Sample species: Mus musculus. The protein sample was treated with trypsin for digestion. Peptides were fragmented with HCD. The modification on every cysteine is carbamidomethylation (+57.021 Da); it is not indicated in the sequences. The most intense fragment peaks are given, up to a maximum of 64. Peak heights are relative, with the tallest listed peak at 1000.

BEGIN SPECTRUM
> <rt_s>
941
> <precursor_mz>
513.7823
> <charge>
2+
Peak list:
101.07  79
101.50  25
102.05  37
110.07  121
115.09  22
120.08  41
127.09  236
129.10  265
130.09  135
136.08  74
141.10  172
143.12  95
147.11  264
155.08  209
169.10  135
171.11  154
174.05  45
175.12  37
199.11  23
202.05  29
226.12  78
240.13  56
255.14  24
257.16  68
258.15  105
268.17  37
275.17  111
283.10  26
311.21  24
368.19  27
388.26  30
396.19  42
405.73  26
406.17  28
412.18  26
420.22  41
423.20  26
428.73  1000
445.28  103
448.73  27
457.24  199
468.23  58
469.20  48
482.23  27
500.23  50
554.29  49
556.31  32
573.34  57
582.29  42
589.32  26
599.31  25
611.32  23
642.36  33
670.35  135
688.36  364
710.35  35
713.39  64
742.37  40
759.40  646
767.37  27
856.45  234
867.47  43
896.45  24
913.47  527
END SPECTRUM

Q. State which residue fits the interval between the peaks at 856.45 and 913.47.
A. They sit 57.02 apart, and that matches glycine (G) (residue mass 57.02).

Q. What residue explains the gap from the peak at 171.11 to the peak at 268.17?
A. The difference is 97.06, which corresponds to proline (P), residue mass 97.05.

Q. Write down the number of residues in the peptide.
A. Its length is 10 residues.

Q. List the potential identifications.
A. IGPAS(fo)QGLQK 0.90

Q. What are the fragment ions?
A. 101.07 = Q immonium, 127.09 = internal GP-CO, 129.10 = y1-H2O, 130.09 = y1-NH3, 141.10 = internal PA-CO, 143.12 = a2, 147.11 = y1, 155.08 = internal GP, 169.10 = internal PA, 171.11 = b2, 226.12 = internal GPA, 257.16 = y2-H2O, 258.15 = y2-NH3, 268.17 = b3, 275.17 = y2, 388.26 = y3, 412.18 = internal PAS(fo)Q, 420.22 = y8-NH3++, 428.73 = y8++, 445.28 = y4, 448.73 = y9-NH3++, 457.24 = y9++, 469.20 = internal PAS(fo)QG, 554.29 = a6, 556.31 = y5-NH3, 573.34 = y5, 582.29 = b6, 670.35 = y6-H2O, 688.36 = y6, 742.37 = y7-NH3, 759.40 = y7, 856.45 = y8, 896.45 = y9-NH3, 913.47 = y9

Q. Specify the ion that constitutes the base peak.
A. m/z: 428.73 | Ion: y8++ | Description: the last 8 residues (PASQGLQK), charge 2+

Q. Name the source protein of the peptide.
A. Carbonic anhydrase 2 (Ca2, P00920), residues 149 to 158.

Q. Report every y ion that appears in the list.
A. y1, y2, y3, y4, y5, y6, y7, y8 and y9.

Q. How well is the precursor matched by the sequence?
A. The calculated m/z equals 513.7826; accordingly, the error equals -0.5 ppm.